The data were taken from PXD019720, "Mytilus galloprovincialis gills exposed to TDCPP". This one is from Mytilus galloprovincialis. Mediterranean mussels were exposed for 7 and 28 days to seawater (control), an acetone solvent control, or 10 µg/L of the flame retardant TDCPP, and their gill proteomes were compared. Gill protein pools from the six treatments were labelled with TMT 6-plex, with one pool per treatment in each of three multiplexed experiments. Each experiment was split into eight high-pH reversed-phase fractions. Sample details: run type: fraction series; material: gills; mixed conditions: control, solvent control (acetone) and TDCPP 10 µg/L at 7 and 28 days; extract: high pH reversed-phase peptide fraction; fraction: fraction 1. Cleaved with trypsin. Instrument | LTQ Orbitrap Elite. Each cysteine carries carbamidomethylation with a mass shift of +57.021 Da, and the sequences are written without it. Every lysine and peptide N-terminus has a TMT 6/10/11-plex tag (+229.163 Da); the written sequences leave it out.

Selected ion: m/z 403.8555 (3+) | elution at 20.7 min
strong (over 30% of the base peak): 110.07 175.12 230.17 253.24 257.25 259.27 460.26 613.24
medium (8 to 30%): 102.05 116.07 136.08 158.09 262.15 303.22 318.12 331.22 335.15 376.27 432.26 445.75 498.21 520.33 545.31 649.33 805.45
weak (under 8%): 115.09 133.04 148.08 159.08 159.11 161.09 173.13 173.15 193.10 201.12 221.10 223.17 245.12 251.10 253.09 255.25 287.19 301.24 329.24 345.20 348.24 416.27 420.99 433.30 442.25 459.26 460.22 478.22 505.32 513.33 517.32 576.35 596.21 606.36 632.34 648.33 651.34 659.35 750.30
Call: TEHDYCR (confidence 99%)
Modifications: only the fixed ones; Molecular formula: C47[13C]4H77N14[15N]O17S; Precursor error: -0.0 ppm; Bond coverage: 6 of 6; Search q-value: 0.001; Taxon: Mytilus galloprovincialis; Observed mass: 1208.545 Da
Ions assigned:
102.05: imm. E
110.07: imm. H
133.04: imm. C(cam)
136.08: imm. Y
158.09: y1-NH3+
175.12: y1+
230.17: whole tag
253.09: internal-HD
303.22: a1+
318.12: y2-NH3+
331.22: b1+
335.15: y2+
432.26: a2+
442.25: b2-H2O+
460.26: b2+
498.21: y3+
596.21: y4-NH3+
613.24: y4+
750.30: y5+